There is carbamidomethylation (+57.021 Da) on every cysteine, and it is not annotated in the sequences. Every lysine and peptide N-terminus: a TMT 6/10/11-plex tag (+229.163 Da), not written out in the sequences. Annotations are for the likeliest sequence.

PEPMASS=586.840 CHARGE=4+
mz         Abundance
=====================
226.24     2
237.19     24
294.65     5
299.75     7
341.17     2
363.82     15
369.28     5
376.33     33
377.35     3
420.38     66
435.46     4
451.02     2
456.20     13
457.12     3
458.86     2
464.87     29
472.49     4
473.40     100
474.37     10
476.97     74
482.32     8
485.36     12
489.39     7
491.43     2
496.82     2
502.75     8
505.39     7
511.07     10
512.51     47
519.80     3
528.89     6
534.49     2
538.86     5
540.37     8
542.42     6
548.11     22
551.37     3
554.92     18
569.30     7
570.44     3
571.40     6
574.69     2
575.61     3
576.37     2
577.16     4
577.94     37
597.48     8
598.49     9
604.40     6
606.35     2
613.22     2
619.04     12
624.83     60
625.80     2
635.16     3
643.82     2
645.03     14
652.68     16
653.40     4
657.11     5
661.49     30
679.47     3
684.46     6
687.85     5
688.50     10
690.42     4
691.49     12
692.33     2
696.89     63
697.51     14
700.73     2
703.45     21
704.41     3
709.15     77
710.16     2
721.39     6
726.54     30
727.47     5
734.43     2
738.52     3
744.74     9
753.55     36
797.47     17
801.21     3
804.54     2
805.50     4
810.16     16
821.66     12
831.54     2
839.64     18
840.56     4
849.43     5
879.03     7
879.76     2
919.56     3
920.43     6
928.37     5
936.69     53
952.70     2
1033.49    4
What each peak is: {"376.33": "y1", "473.40": "y2", "237.19": "y2++", "703.45": "y4", "831.54": "y5", "597.48": "y8++", "661.49": "y9++", "696.89": "y10++", "753.55": "y11++", "810.16": "y12++", "540.37": "y12+++", "485.36": "b3", "598.49": "b4", "726.54": "b5", "363.82": "b5++", "839.64": "b6", "420.38": "b6++", "952.70": "b7", "476.97": "b7++", "512.51": "b8++", "645.03": "b10++", "709.15": "b11++", "879.03": "b14++", "936.69": "b15++", "571.40": "y3-NH3", "464.87": "y6++ or y10+++", "821.66": "b13++ or b6-H2O", "377.35": "y1 M+1", "474.37": "y2 M+1", "704.41": "y4 M+1", "727.47": "b5 M+1", "840.56": "b6 M+1"}
Matches:
#1 AALLQLLAQHQPQDDPK (high)
PTMs: only the fixed ones
Calculated monoisotopic mass: 2343.3316 Da
Explained intensity: 64%
Bond coverage: 14 of 16
Order not fixed by the main ion series: A1-L3

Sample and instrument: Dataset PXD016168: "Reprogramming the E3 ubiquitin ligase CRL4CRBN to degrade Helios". Biological source: Homo sapiens. Recorded for this sample: run type: fraction series; strain: Jurkat; material: cells; health: T-cell acute lymphoblastic leukemia cell line; time: 4 hours; tmt channels: vehicle (DMSO) x3, ALV1 1 µM, ALV2 1 µM; fraction: 11. The sample was digested using trypsin. MS instrument: Orbitrap Fusion Lumos | fragmentation: CID. MS2 resolution: low (0.5 m/z tolerance).